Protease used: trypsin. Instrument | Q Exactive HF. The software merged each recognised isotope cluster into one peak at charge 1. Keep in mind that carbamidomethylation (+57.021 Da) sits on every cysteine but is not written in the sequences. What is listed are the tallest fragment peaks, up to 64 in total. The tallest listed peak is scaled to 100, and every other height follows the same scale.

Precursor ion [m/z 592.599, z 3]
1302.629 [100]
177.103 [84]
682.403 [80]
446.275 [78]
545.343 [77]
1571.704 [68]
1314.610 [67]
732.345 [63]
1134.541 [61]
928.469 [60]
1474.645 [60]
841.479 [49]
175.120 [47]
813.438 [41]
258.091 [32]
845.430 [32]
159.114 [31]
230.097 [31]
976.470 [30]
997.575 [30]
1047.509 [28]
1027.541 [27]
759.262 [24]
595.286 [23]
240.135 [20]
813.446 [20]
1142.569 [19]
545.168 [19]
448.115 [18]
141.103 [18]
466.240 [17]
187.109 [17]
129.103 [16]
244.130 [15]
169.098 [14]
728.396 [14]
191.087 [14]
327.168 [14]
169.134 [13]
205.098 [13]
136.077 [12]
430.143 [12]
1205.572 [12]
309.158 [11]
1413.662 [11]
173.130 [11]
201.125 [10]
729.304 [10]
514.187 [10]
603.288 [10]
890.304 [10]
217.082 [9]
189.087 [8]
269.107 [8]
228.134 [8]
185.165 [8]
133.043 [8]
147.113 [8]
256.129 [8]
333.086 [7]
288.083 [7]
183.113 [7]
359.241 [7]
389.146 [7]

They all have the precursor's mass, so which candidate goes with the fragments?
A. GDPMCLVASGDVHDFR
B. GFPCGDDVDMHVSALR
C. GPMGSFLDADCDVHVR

Choose B, GFPCGDDVDMHVSALR. Matches (b and y ions) = 1 for A, 13 for B and 1 for C.

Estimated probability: 0.99
What each peak is:
177.10	a2
682.40	y6
446.28	y4
545.34	y5
1571.70	y14
1314.61	y12
928.47	y8
1474.65	y13
175.12	y1
813.44	y7
258.09	internal PC
159.11	internal VS-CO
230.10	internal PC-CO
1027.54	y9
1142.57	y10
545.17	internal PCGDD
448.12	internal CGDD
187.11	internal VS
169.10	internal VS-H2O
205.10	b2
430.14	internal PCGD
269.11	internal MH
133.04	imm(C(cam))
333.09	internal CGD
288.08	internal GDD
359.24	y3